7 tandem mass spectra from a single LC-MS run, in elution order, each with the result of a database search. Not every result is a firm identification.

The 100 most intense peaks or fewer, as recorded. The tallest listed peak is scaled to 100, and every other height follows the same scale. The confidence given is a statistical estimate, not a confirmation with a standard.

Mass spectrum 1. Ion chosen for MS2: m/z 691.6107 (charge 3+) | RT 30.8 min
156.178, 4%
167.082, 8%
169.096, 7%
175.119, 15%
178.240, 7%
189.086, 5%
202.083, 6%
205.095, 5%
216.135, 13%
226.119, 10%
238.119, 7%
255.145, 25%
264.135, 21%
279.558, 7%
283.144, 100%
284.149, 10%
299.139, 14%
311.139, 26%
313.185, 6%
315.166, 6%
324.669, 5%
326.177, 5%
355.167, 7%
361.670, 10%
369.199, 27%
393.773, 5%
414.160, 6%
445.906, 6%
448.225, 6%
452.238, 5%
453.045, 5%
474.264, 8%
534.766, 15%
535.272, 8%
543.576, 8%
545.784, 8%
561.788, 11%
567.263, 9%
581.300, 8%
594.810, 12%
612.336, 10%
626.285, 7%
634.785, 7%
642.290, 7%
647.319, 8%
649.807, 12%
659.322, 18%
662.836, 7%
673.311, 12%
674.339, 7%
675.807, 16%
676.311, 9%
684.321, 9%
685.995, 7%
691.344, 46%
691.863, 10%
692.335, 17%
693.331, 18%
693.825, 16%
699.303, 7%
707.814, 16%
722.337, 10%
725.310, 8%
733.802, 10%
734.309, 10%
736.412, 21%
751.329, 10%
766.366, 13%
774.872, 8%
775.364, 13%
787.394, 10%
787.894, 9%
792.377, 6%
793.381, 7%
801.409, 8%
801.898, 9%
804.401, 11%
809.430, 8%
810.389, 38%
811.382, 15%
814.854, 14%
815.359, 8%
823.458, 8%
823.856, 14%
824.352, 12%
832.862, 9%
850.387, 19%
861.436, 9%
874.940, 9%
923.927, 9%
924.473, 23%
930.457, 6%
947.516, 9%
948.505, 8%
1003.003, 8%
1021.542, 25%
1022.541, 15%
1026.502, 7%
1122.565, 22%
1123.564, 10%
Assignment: FYYSSGSS[Phospho]S[Phospho]PTHAKSAHV (prob. 0.20) / FYYSS[Phospho]GSSS[Phospho]PTHAKSAHV (prob. 0.20) / FYYSSGS[Phospho]SS[Phospho]PTHAKSAHV (prob. 0.20) / FYYSS[Phospho]GS[Phospho]SSPTHAKSAHV (prob. 0.05) / something else (prob. 0.35)
Interpreted peaks (best match): 283.144 a2, 311.139 b2, 255.145 y2, 707.814 y14-H3PO4^2, 284.149 a2 isotope, 612.336 y6, 751.329 y15-H3PO4^2, 947.516 y9, 832.862 y16-H3PO4^2, 474.264 y9^2, 326.177 y3

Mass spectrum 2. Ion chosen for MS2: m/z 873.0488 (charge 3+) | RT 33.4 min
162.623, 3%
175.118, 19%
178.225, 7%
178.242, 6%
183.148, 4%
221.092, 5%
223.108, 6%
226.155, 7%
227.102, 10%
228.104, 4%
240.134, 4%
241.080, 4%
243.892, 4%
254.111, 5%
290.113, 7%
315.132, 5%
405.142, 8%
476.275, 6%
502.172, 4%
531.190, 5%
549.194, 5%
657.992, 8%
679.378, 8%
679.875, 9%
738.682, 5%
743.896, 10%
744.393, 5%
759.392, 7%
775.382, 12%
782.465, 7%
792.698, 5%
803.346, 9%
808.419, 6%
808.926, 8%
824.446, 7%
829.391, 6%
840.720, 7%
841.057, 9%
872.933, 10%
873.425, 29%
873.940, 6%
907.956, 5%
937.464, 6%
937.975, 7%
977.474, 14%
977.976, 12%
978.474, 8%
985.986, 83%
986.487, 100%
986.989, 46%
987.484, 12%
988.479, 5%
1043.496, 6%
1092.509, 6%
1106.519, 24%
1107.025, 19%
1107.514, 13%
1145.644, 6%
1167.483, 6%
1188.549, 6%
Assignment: GSYGS[Phospho]DPEEEEYRQQLAAHSKR (prob. 0.80) / GS[Phospho]YGSDPEEEEYRQQLAAHSKR (prob. 0.10)
Organism: Mus musculus
Interpreted peaks (best match): 986.487 y16^2 isotope, 985.986 y16^2, 986.989 y16^2 2nd isotope, 1106.519 y19-H3PO4^2, 175.118 y1, 1107.025 y19-H3PO4^2 isotope, 977.474 y16-NH3^2, 987.484 y16^2 3rd isotope, 977.976 y16-NH3^2 isotope, 227.102 internal-PE, 743.896 y12^2, 679.875 y11^2 isotope, 978.474 y16-NH3^2 2nd isotope, 808.926 y13^2 isotope, 679.378 y11^2, 782.465 y7, 290.113 b3-H2O, 808.419 y13^2, 937.464 y15^2, 1043.496 y17^2, 744.393 y12^2 isotope, 221.092 internal-YG, 549.194 b6-H3PO4, 228.104 internal-PE isotope

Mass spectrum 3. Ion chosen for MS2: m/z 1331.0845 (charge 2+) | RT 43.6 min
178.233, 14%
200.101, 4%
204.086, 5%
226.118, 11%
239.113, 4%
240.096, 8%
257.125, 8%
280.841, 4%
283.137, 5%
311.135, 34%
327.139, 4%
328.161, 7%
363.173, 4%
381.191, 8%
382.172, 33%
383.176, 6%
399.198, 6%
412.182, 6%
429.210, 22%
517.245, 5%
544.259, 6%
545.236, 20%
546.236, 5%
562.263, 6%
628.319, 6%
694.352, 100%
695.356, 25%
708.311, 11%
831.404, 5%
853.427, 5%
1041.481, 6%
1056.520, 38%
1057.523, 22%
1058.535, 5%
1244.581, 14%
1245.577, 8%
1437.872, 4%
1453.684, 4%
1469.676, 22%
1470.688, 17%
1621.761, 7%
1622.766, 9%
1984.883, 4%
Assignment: QQAAYYAQTS[Phospho]PQGMPQHPPAPQGQ (prob. 0.80) / QQAAYYAQT[Phospho]SPQGMPQHPPAPQGQ (prob. 0.10)
Organism: Mus musculus
Interpreted peaks (best match): 694.352 y7, 1056.520 y10, 311.135 b3-NH3, 382.172 b4-NH3, 695.356 y7 isotope, 1057.523 y10 isotope, 429.210 y4, 545.236 b5-NH3, 1244.581 y12, 226.118 internal-PQ, 381.191 b4-H2O, 257.125 b2, 240.096 b2-NH3, 1245.577 y12 isotope, 328.161 b3, 628.319 internal-PQHPPA, 383.176 b4-NH3 isotope, 399.198 b4, 412.182 y4-NH3, 562.263 b5, 831.404 y8, 283.137 internal-PQG, 1058.535 y10 2nd isotope, 546.236 b5-NH3 isotope, 200.101 internal-QA, 239.113 b2-H2O

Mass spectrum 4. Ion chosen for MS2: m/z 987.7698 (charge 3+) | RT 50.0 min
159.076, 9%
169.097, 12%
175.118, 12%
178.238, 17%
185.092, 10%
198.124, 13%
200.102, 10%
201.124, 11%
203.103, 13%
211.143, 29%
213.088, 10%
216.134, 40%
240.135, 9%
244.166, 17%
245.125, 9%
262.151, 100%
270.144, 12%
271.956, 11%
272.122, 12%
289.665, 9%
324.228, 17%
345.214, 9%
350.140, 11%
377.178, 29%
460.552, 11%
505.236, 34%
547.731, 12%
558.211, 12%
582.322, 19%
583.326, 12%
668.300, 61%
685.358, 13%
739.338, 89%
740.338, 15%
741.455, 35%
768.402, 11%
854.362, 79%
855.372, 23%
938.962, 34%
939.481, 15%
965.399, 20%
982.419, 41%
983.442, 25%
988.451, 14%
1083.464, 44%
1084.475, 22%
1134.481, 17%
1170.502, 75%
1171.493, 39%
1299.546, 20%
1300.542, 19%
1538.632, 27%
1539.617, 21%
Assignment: TTSKPLIS[Phospho]VTAQS[Phospho]STESTQDAYQDSR (prob. 0.20) / TTSKPLISVT[Phospho]AQS[Phospho]STESTQDAYQDSR (prob. 0.15) / TTSKPLIS[Phospho]VTAQSS[Phospho]TESTQDAYQDSR (prob. 0.10) / TTSKPLIS[Phospho]VT[Phospho]AQSSTESTQDAYQDSR (prob. 0.10) / something else (prob. 0.45)
Interpreted peaks (best match): 262.151 y2, 739.338 y6, 854.362 y7, 1170.502 y10, 668.300 y5, 1083.464 y9, 982.419 y8, 216.134 internal-SK, 741.455 b7, 505.236 y4, 211.143 internal-PL, 377.178 y3, 855.372 y7 isotope, 1084.475 y9 isotope, 1299.546 y11, 965.399 y8-NH3, 1300.542 y11 isotope, 324.228 internal-PLI, 740.338 y6 isotope, 203.103 b2, 198.124 internal-SK-H2O, 175.118 y1, 272.122 b3-H2O, 201.124 internal-VT, 185.092 b2-H2O, 200.102 internal-AQ, 245.125 y2-NH3

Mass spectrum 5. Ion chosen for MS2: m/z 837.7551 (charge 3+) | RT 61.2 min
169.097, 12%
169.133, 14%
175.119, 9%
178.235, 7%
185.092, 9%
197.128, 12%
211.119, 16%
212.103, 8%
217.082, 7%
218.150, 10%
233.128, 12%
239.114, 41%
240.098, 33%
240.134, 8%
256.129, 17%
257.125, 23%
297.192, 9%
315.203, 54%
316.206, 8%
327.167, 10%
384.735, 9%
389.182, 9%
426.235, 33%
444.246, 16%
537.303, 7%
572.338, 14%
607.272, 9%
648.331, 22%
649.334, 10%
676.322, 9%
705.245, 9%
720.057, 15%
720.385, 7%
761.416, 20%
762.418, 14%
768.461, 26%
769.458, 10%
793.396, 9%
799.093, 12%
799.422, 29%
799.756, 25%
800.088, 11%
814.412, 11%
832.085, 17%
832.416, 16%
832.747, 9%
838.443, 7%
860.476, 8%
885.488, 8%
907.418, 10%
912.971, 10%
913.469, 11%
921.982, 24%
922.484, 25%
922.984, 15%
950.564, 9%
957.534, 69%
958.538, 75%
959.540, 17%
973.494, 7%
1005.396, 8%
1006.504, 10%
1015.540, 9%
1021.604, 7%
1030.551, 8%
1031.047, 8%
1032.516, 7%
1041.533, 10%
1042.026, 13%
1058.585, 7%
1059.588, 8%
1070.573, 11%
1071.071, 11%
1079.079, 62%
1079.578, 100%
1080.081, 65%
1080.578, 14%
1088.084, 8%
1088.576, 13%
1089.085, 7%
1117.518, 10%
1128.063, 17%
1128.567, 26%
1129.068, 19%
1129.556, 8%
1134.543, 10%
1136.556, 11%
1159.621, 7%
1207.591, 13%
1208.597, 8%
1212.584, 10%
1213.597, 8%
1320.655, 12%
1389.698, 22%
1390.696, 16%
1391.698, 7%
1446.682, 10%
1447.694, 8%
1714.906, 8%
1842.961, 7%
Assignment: QQPYQMRPSLYALS[Phospho]PVKEPAK (prob. 0.99)
Modified residues: phosphorylation on S14
Share of listed intensity explained: 44%
Organism: Mus musculus
Interpreted peaks: 1079.578 y19-H3PO4^2 isotope, 1080.081 y19-H3PO4^2 2nd isotope, 1079.079 y19-H3PO4^2, 315.203 y3, 239.114 b2-H2O, 240.098 b2-NH3, 426.235 y4-H2O, 768.461 y7, 1128.567 y19^2 isotope, 257.125 b2, 1129.068 y19^2 2nd isotope, 1128.063 y19^2, 832.085 precursor-NH3^3, 832.416 precursor-NH3^3 isotope, 444.246 y4, 572.338 y5, 1080.578 y19-H3PO4^2 3rd isotope, 769.458 y7 isotope, 218.150 y2, 1212.584 b10-NH3, 1446.682 b12-NH3, 389.182 internal-QPY, 384.735 y7^2, 950.564 y9-H3PO4, 676.322 internal-PYQMR, 832.747 precursor-NH3^3 2nd isotope, 297.192 y3-H2O, 316.206 y3 isotope, 1447.694 b12-NH3 isotope, 1213.597 b10-NH3 isotope, 1021.604 y10-H3PO4

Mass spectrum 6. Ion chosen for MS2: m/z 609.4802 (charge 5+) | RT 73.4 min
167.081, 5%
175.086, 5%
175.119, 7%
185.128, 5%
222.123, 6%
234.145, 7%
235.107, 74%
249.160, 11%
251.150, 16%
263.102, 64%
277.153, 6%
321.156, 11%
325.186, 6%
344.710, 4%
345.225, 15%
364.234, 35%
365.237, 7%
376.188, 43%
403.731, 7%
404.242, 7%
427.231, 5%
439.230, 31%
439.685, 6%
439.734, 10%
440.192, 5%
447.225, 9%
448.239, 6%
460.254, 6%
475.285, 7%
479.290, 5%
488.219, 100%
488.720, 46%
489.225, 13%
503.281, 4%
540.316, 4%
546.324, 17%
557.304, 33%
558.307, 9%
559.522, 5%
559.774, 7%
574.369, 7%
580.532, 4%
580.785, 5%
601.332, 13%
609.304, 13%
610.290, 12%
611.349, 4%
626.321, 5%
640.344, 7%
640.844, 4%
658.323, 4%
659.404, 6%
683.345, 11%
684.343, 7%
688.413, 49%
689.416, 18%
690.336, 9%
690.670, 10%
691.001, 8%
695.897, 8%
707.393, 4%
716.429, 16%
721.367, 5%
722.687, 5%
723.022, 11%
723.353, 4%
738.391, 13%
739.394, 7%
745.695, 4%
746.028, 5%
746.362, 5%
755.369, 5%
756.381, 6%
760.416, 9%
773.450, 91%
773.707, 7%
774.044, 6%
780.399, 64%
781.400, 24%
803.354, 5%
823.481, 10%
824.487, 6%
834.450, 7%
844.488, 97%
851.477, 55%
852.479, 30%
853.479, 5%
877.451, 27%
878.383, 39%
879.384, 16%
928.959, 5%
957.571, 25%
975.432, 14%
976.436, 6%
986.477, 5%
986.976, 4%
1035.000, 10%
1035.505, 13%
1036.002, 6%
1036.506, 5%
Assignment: DFY[Phospho]LATSPPDSFLDDHHLTRPHPER (prob. 0.50) / DFYLATS[Phospho]PPDSFLDDHHLTRPHPER (prob. 0.40) / DFYLAT[Phospho]SPPDSFLDDHHLTRPHPER (prob. 0.10)
Organism: Mus musculus
Interpreted peaks (best match): 235.107 a2, 263.102 b2, 1035.505 y17^2 isotope, 723.022 y18^3 isotope, 690.670 y17^3 isotope, 1035.000 y17^2, 690.336 y17^3, 691.001 y17^3 2nd isotope, 640.344 y10^2, 175.119 y1, 1036.002 y17^2 2nd isotope, 755.369 y12^2, 986.477 y16^2, 427.231 y10^3, 1036.506 y17^2 3rd isotope, 928.959 y15^2, 722.687 y18^3, 723.353 y18^3 2nd isotope, 503.281 y8^2, 986.976 y16^2 isotope, 640.844 y10^2 isotope
Likely also present: DFLAGGIAAAVSK (2+), giving 234.145 y2, 376.188 b3, 447.225 b4, 475.285 y5, 546.324 y6, 659.404 y7, 716.429 y8, 773.450 y9, 844.488 y10, 957.571 y11

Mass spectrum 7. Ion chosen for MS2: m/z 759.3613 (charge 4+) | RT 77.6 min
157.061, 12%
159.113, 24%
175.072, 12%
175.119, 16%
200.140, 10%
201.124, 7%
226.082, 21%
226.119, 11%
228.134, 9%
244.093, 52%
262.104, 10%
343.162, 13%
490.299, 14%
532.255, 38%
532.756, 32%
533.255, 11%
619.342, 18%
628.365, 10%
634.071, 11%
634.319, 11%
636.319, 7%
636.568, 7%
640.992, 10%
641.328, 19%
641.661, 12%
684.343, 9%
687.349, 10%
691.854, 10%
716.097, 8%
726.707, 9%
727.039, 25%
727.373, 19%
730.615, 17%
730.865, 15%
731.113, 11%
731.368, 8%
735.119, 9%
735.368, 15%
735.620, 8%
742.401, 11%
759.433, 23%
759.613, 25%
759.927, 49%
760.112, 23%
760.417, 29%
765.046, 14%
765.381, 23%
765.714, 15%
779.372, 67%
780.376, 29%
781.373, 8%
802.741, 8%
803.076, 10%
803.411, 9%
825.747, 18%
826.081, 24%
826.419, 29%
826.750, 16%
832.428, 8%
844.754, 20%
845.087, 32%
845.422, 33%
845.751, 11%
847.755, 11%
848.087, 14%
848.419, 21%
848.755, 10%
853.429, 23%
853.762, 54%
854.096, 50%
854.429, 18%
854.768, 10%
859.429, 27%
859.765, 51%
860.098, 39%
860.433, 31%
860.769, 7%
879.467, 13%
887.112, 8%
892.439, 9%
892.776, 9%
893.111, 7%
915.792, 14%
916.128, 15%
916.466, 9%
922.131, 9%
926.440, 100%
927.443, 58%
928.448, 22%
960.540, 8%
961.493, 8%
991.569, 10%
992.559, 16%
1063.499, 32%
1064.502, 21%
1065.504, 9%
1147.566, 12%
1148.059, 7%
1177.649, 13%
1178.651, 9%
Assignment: SSSVTS[Phospho]IDKESRETISALHFC[Carbamidomethyl]ETLTR (prob. 0.60) / SSSVT[Phospho]SIDKESRETISALHFC[Carbamidomethyl]ETLTR (prob. 0.15) / SSS[Phospho]VTSIDKESRETISALHFC[Carbamidomethyl]ETLTR (prob. 0.10)
Organism: Mus musculus
Interpreted peaks (best match): 926.440 y7, 779.372 y6, 927.443 y7 isotope, 244.093 b3-H2O, 532.255 y8^2, 532.756 y8^2 isotope, 1063.499 y8, 780.376 y6 isotope, 765.381 y19^3 isotope, 928.448 y7 2nd isotope, 1064.502 y8 isotope, 641.328 y16^3 isotope, 619.342 y5, 175.119 y1, 765.714 y19^3 2nd isotope, 490.299 y4, 765.046 y19^3, 343.162 b4-H2O, 175.072 b2, 157.061 b2-H2O, 641.661 y16^3 2nd isotope, 533.255 y8^2 2nd isotope, 640.992 y16^3, 803.076 y20^3 isotope, 262.104 b3, 726.707 y18^3, 803.411 y20^3 2nd isotope, 1065.504 y8 2nd isotope, 781.373 y6 2nd isotope, 802.741 y20^3

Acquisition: Origin (species): Mus musculus. Recorded for this sample: strain: C57; material: sensorimotor cortex homogenate; treatment: alpha-synuclein preformed fibrils; time: 3 months post-injection; extract: phosphopeptide enrichment (PolyMAC). Enzymatic digestion was performed using trypsin. Recorded with HCD fragmentation (instrument: Orbitrap Fusion Lumos).